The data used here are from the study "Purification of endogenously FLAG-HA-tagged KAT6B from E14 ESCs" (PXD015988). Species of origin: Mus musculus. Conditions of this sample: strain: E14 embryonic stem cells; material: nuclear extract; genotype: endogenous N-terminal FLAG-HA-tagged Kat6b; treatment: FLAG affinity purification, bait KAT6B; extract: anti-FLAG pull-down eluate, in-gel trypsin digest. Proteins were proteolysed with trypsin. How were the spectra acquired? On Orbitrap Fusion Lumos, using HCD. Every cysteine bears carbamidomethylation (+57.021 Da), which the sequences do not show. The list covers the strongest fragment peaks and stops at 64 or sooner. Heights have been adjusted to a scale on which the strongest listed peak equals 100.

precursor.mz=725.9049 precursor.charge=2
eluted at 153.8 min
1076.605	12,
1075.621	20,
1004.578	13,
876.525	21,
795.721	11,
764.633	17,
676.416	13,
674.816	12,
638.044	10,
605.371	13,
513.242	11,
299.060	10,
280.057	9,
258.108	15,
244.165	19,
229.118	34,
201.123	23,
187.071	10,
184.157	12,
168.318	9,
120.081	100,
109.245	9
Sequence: DLFAQSLAGLLFR
Confidence: 0.99
Mods: none
Calculated mass: 1449.7980 Da
Precursor error: -1.9 ppm
Matched intensity: 59%
Backbone bonds with an ion: 6 of 12
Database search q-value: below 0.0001
Protein match: Ral GTPase-activating protein subunit alpha-2 (Ralgapa2, A3KGS3)
Residues: 588-600
Precursor neutral mass: 1449.795 Da
Order taken from the database: D1-L2, S6-L7, G9-R13
Fragment ions: 120.081 (F immonium), 201.123 (a2), 229.118 (b2), 605.371 (y5), 676.416 (y6), 876.525 (y8), 1004.578 (y9), 1075.621 (y10)